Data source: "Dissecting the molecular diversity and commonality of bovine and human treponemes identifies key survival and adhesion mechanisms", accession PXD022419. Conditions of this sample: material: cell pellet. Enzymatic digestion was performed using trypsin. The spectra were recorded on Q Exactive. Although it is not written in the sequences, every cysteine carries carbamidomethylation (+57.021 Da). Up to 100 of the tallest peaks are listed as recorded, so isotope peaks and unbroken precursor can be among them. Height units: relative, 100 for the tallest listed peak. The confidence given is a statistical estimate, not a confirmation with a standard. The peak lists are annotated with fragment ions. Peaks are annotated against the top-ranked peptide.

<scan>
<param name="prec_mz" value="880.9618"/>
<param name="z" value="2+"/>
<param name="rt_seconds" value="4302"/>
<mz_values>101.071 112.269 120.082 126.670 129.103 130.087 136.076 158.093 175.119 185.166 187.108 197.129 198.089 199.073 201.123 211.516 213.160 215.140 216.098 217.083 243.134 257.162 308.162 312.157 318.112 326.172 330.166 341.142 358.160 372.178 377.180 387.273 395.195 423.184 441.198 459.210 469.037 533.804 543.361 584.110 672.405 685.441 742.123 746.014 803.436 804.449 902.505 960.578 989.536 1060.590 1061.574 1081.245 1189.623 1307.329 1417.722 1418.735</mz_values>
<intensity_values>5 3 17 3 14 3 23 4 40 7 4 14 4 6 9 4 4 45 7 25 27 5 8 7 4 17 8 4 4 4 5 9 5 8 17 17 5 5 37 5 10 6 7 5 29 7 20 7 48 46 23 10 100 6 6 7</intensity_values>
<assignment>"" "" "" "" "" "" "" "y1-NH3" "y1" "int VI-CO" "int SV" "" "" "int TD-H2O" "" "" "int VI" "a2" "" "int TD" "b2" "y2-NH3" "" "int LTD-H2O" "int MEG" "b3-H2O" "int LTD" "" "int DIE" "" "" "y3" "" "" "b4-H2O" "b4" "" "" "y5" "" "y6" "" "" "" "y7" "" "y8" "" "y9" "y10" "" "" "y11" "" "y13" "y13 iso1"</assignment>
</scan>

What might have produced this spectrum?
ELTDIEASVMEGVIVR, very strong, 99%

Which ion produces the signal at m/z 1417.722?
m/z 1417.722: y13, the last 13 residues (DIEASVMEGVIVR), charge 1+.